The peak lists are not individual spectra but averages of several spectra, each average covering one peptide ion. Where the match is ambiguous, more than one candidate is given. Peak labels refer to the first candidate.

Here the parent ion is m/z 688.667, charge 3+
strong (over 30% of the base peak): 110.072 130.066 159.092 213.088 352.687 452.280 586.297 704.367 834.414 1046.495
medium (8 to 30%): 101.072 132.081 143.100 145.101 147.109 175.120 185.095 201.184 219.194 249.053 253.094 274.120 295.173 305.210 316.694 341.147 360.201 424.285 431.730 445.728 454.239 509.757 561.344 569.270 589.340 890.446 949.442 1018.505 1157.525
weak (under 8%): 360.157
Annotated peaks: {"imm. Q": 101.072, "imm. H": 110.072, "imm. W": 159.092, "y1": 175.120, "int. PD-CO": 185.095, "int. PD": 213.088, "int. HD": 253.094, "b2^2": 295.173, "tag ion": 305.210, "int. QPD": 341.147, "b3^2": 352.687, "int. PDF": 360.157, "y3": 360.201, "a1": 424.285, "b4^2": 445.728, "b1": 452.280, "b5^2": 509.757, "a2": 561.344, "y5-NH3": 569.270, "y5": 586.297, "b2": 589.340, "b3": 704.367, "y7": 834.414, "b4": 890.446, "y8": 949.442, "b5": 1018.505, "y9": 1046.495, "y10-NH3": 1157.525}
Best candidate: (+304.21)-FHDWQPDFTPENAR
Probability: 99%
Other candidates: none found
PTMs: an iTRAQ 8-plex tag on the N-terminus
Matched intensity: 83%
Bonds covered: 10 of 13
Residues whose order the peaks leave open: F8-T9, P10-E11, N12-A13

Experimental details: The sample was sourced from Escherichia coli. Acquired with HCD fragmentation.